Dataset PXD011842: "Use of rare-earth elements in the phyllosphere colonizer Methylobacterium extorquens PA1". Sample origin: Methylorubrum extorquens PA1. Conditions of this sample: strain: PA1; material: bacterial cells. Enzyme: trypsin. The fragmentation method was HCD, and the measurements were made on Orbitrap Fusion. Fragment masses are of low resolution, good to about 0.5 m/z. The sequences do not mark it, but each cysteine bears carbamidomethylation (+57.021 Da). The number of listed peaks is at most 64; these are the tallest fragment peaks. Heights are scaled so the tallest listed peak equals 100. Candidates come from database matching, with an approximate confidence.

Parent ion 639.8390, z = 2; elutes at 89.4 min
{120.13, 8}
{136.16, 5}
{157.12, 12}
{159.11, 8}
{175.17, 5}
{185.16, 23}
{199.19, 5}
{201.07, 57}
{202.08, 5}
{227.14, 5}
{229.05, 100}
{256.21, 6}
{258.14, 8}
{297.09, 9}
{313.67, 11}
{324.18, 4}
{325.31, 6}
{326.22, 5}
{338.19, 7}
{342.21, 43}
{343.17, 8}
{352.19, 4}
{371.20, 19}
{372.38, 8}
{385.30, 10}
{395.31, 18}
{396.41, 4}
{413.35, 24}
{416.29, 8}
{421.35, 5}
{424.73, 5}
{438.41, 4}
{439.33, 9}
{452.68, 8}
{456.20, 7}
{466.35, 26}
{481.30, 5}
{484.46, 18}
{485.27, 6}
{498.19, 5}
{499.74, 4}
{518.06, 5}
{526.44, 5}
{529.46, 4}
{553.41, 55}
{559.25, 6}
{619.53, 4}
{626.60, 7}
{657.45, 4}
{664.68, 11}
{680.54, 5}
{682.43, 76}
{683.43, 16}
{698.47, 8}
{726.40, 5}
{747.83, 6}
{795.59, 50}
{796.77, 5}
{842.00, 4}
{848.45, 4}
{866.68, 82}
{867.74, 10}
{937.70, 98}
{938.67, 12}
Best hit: DLIAALESAGYR [confident, 99%]
Elemental formula: C56H91N15O19
Theoretical neutral mass: 1277.6616 Da
Explained intensity: 74%
Bond coverage: 8 of 11
Stretches of unproven order: D1-L2, S8-G10
What each peak is:
{120.13, 8} ?
{136.16, 5} Y immonium
{157.12, 12} y1-18
{159.11, 8} ?
{175.17, 5} y1
{185.16, 23} ?
{199.19, 5} ?
{201.07, 57} a2
{202.08, 5} ?
{227.14, 5} ?
{229.05, 100} b2
{256.21, 6} ?
{258.14, 8} ?
{297.09, 9} ?
{313.67, 11} ?
{324.18, 4} b3-18
{325.31, 6} ?
{326.22, 5} ?
{338.19, 7} y2
{342.21, 43} b3
{343.17, 8} ?
{352.19, 4} ?
{371.20, 19} ?
{372.38, 8} ?
{385.30, 10} a4
{395.31, 18} y3 or b4-18
{396.41, 4} ?
{413.35, 24} b4
{416.29, 8} ?
{421.35, 5} ?
{424.73, 5} ?
{438.41, 4} ?
{439.33, 9} ?
{452.68, 8} ?
{456.20, 7} ?
{466.35, 26} y4 or b5-18
{481.30, 5} ?
{484.46, 18} b5
{485.27, 6} b5 M+1
{498.19, 5} ?
{499.74, 4} ?
{518.06, 5} ?
{526.44, 5} ?
{529.46, 4} ?
{553.41, 55} y5
{559.25, 6} ?
{619.53, 4} ?
{626.60, 7} ?
{657.45, 4} ?
{664.68, 11} ?
{680.54, 5} ?
{682.43, 76} y6
{683.43, 16} y6 M+1
{698.47, 8} a7
{726.40, 5} b7
{747.83, 6} ?
{795.59, 50} y7
{796.77, 5} y7 M+1
{842.00, 4} ?
{848.45, 4} y8-18
{866.68, 82} y8
{867.74, 10} y8 M+1
{937.70, 98} y9
{938.67, 12} y9 M+1